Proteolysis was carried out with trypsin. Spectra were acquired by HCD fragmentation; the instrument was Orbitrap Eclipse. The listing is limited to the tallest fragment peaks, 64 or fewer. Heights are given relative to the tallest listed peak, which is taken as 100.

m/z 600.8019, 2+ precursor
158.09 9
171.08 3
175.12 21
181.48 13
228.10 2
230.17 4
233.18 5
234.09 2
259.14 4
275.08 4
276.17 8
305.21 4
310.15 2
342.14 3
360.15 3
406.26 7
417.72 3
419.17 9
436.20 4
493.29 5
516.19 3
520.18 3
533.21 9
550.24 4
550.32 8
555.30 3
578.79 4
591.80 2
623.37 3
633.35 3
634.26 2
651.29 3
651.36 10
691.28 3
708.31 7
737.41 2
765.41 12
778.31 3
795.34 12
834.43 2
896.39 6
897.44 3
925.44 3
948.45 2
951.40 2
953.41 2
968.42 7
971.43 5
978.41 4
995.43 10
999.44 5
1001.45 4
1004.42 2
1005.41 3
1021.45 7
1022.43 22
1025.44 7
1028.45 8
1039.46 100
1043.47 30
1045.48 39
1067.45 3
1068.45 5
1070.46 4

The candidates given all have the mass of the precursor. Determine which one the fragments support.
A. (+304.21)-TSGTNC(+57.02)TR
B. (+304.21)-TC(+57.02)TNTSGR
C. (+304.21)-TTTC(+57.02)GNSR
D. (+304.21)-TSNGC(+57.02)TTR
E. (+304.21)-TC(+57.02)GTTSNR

It is A, (+304.21)-TSGTNC(+57.02)TR. b and y ion matches: 13 for A, 3 for B, 3 for C, 7 for D and 3 for E.

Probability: 0.99
Peak identities: 175.12 = y_1; 276.17 = y_2; 436.20 = y_3; 550.24 = y_4; 651.29 = y_5; 708.31 = y_6; 795.34 = y_7; 406.26 = b_1; 493.29 = b_2; 550.32 = b_3; 651.36 = b_4; 765.41 = b_5; 925.44 = b_6; 158.09 = y_1-NH3; 259.14 = y_2-NH3; 419.17 = y_3-NH3; 533.21 = y_4-NH3; 634.26 = y_5-NH3; 691.28 = y_6-NH3; 778.31 = y_7-NH3; 633.35 = b_4-H2O; 623.37 = a_4; 737.41 = a_5; 897.44 = a_6; 591.80 = p-H2O++; 360.15 = internal SGTN; 305.21 = intact tag